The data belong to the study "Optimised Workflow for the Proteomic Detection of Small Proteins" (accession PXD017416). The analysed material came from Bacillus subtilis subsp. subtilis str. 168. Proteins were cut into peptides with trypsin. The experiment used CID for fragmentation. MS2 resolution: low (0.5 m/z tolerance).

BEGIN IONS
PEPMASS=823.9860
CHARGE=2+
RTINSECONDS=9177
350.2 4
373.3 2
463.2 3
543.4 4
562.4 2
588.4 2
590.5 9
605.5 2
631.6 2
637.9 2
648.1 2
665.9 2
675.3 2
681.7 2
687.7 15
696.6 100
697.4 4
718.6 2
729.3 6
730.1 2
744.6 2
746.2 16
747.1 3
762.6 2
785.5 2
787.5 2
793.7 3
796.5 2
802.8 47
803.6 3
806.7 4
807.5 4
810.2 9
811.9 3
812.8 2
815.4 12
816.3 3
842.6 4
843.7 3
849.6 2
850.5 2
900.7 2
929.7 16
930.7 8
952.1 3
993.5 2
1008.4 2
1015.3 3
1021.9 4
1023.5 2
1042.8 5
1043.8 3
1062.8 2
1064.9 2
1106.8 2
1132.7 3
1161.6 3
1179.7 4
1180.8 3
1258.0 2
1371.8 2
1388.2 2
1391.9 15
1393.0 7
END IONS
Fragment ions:
- 373.3: y3
- 543.4: y5
- 590.5: y10^2
- 605.5: b5
- 687.7: y12-18^2
- 696.6: y12^2
- 746.2: y13^2
- 842.6: y7
- 929.7: y8
- 930.7: y8 iso1
- 1042.8: y9
- 1043.8: y9 iso1
- 1161.6: b10
- 1179.7: y10
- 1180.8: y10 iso1
- 1391.9: y12
- 1393.0: y12 iso1
Likeliest peptide: (carb)-LVPDHISLWGLLLK, highly likely
Mods: carbamylation on the N-terminus
Chemical formula: C79H127N19O19
Precursor mass error: +1.1 ppm
Share of listed intensity explained: 55%
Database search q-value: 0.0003
Organism: Bacillus subtilis
Neutral mass: 1645.957 Da
Order taken from the database: P3-D4, L8-W9, L12-K14